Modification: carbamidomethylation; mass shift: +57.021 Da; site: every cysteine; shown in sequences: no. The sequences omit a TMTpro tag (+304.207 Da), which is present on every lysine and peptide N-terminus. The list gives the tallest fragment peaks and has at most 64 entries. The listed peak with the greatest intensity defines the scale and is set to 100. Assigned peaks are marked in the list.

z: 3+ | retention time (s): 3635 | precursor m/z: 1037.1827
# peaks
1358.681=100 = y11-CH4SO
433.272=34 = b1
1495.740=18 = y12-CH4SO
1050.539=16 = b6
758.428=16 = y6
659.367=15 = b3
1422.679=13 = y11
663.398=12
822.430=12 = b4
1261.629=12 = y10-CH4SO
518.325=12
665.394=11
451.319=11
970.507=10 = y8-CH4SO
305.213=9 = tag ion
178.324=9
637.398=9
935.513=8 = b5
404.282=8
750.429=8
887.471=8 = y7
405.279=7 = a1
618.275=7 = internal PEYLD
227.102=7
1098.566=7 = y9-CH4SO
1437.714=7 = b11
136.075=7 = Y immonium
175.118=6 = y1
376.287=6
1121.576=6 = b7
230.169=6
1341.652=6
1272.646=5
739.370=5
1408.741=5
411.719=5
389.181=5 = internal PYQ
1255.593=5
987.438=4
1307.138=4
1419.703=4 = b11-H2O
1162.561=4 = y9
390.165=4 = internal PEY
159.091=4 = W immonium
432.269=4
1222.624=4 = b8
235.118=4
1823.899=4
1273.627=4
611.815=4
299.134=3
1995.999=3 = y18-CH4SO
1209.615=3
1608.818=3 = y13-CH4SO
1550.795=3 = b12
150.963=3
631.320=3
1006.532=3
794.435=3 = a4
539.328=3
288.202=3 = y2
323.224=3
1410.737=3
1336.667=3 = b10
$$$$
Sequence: QPEYLDATGGTLHPYQM(+15.99)EGLNWLR, secure, 99%
Modified residues: oxidation on M17
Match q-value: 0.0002
Source protein: Chromodomain-helicase-DNA-binding protein 4 (CHD4, Q14839)
Species: Homo sapiens
Measured neutral mass: 3108.526 Da
Residues whose order the peaks leave open: P2-E3, P14-Y15, Q16-M17, G19-W22

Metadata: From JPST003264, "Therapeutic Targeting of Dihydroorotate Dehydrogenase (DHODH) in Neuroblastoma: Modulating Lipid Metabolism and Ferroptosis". This one is from Homo sapiens. Experimental condition: strain: SK-N-BE(2)C; material: cells; medium: DMEM with 10% fetal bovine serum; mixed conditions: Regorafenib vs DMSO vehicle, DHODH shRNA knockdown vs LacZ control; fraction: fraction 7. Enzyme: trypsin. Tandem mass spectra were obtained on Orbitrap Fusion Lumos by means of HCD fragmentation.